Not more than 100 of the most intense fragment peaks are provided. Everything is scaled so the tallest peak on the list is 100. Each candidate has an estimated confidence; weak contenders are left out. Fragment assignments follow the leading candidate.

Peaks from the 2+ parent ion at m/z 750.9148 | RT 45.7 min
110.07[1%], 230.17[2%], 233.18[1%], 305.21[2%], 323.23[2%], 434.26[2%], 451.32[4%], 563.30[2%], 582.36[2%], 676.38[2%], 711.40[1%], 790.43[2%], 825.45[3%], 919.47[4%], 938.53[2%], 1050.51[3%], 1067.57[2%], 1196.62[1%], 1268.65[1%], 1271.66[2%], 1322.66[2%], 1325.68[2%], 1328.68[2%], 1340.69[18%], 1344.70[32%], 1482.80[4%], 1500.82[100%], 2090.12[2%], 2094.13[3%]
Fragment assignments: [(305.21, "cleaved tag"), (434.26, "b1"), (451.32, "y1"), (563.30, "b2"), (582.36, "y2"), (676.38, "b3"), (711.40, "y3"), (790.43, "b4"), (825.45, "y4"), (919.47, "b5"), (938.53, "y5"), (1050.51, "b6"), (1067.57, "y6"), (1500.82, "p")]
Peptide: [TMTpro]-EEINEMK[TMTpro] 90%
Mods: a TMTpro tag on the N-terminus and a TMTpro tag on K7
Molecular formula: C52[13C]14H111N11[15N]4O21S
Bond coverage: 6 of 6
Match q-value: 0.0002
From protein: Adenylate cyclase type 8 (Adcy8, P40146)
Location: 932-938
Protein's organism: Rattus norvegicus

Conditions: The sample under study is from Rattus norvegicus. Sample conditions: material: hippocampus; time: young adult (8 weeks old at start); tmt mix: ethanol gavage and water gavage rats; fraction: 14. Proteolysis: trypsin. Instrument = Q Exactive HF.